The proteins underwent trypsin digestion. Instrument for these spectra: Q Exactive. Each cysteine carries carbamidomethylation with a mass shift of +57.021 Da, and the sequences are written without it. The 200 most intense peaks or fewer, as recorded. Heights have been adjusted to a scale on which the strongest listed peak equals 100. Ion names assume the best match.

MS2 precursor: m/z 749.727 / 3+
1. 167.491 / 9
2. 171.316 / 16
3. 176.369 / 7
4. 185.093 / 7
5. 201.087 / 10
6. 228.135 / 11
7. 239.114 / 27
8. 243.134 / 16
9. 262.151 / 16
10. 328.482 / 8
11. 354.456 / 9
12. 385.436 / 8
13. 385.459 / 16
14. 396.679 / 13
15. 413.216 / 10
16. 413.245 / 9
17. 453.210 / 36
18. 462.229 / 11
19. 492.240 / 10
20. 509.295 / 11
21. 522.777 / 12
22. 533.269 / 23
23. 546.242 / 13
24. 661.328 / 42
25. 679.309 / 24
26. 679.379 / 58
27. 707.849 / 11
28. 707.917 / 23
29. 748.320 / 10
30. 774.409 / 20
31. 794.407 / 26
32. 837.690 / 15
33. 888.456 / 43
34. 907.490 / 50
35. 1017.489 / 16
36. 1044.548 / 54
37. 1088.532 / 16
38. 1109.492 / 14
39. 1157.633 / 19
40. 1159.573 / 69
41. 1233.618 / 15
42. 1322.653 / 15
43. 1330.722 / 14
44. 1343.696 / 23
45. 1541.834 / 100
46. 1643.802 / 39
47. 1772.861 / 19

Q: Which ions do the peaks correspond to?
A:
b2: 243.13
y2: 262.15
y4: 462.23
y5: 533.27
y6: 661.33
y7: 774.41
y8: 888.46
y9: 1017.49
y10: 1088.53
y11: 1159.57

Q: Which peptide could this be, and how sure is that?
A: LEYTVIGVNVAAENLQAAESR - high, 99%

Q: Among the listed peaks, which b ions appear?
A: b2.

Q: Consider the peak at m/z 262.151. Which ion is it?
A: m/z 262.151 is identified as y2, representing the last 2 residues (SR), charge 1+.